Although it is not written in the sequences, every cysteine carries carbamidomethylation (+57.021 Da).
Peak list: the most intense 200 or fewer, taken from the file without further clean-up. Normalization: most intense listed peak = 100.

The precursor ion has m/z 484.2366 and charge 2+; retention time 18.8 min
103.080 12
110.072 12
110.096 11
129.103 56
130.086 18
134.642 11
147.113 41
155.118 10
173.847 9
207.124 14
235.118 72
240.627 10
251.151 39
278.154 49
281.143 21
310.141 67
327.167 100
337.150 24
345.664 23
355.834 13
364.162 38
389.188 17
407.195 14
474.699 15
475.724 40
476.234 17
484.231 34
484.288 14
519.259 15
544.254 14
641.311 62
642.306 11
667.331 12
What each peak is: 110.07: imm H | 129.10: y1-H2O | 130.09: y1-NH3 | 147.11: y1 | 155.12: b1 | 207.12: int(PH-CO) | 235.12: int(PH) | 278.15: y2 | 281.14: b5++ | 310.14: b3-NH3 | 327.17: b3 | 337.15: b6-NH3++ | 345.66: b6++ | 364.16: int(PHE) | 389.19: y3-H2O | 407.20: y3 | 475.72: prec-NH3++ | 544.25: y4 | 641.31: y5
Top candidate: (+26.02)-KGDPHEMK
Posterior probability: 0.90
Modified residues: an acetaldehyde adduct on the N-terminus; Calculated mass: 966.4593 Da; Precursor mass error: -0.7 ppm; Explained intensity: 76%; Backbone bonds with an ion: 6 of 7; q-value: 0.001; Precursor neutral mass: 966.459 Da; Order taken from the database: G2-D3

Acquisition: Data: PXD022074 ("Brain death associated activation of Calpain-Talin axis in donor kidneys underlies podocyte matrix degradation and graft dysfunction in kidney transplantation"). Sample organism: Homo sapiens. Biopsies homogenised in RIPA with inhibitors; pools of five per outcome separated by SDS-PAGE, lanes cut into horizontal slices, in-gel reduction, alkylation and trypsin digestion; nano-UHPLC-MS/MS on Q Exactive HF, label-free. Experimental condition: run type: fraction series; material: kidney cortex biopsy, pooled; fraction: gel slice 16. Digest: trypsin. The data come from Q Exactive HF.